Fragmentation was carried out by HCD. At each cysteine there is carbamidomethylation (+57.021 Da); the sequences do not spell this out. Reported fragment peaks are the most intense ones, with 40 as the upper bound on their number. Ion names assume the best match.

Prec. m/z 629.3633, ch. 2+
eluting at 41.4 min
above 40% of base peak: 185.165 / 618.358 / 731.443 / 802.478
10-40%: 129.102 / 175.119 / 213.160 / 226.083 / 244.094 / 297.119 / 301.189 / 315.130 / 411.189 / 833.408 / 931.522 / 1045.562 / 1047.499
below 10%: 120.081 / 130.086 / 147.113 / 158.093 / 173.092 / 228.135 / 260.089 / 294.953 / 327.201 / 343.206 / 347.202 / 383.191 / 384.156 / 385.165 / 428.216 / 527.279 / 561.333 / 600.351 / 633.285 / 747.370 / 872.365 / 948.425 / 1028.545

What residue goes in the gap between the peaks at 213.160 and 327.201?
The spacing comes out at 114.041. That corresponds to asparagine (N), residue mass 114.043.

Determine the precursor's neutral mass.
1256.712 Da = 2 × (m/z − 1.00728).

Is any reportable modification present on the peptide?
Negative.

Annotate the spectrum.
* 158.093 = y1-NH3
* 173.092 = int. TA
* 175.119 = y1
* 185.165 = a2
* 213.160 = b2
* 226.083 = int. NE-H2O
* 228.135 = int. LN
* 244.094 = int. NE
* 297.119 = int. NEA-H2O
* 315.130 = int. NEA
* 327.201 = b3
* 347.202 = y3
* 428.216 = int. LNEA
* 527.279 = b5
* 561.333 = y5
* 600.351 = y6-H2O
* 618.358 = y6
* 731.443 = y7
* 802.478 = y8
* 931.522 = y9
* 1028.545 = y10-NH3
* 1045.562 = y10

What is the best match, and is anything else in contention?
#1 VLNEAIGTLTAR	almost certain

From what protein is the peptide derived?
Amyloid-beta A4 precursor protein-binding family B member 3 (APBB3, O95704), residues 309 to 320.

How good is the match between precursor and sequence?
The calculated m/z is 629.3617, so the error is +2.5 ppm.

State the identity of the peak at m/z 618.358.
The signal at m/z 618.358 is annotated y6: the last 6 residues (GTLTAR), charge 1+.